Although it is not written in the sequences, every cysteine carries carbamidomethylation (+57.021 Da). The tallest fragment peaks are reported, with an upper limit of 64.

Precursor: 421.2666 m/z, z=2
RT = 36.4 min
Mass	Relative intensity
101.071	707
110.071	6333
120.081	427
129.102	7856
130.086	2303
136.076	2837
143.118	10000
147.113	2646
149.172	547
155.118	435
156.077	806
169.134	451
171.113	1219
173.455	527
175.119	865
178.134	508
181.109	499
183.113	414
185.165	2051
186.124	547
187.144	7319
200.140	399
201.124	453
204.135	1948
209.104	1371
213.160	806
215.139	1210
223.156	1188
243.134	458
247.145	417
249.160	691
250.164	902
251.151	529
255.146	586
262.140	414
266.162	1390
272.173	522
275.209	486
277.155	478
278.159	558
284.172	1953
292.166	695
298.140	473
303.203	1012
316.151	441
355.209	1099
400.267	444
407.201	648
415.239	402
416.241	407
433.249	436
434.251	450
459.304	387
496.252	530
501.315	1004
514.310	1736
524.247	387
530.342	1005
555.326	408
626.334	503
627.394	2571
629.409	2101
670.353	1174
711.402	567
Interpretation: TLLNKPR, 75%
Neutral mass: 840.519 Da
Peak identities:
- 187.144: a2
- 627.394: y5
- 514.310: y4
- 215.139: b2
- 175.119: y1
- 255.146: y2-NH3
- 272.173: y2
- 400.267: y3

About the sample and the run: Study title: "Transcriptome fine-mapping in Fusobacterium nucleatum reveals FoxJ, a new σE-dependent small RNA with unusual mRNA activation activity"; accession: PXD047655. The specimen is from Fusobacterium nucleatum subsp. nucleatum ATCC 23726. Sample conditions: strain: ATCC 23726; material: cells; genome: NZ_CP028109.1. Digestion enzyme: trypsin. Run on Orbitrap Fusion, fragmented with HCD.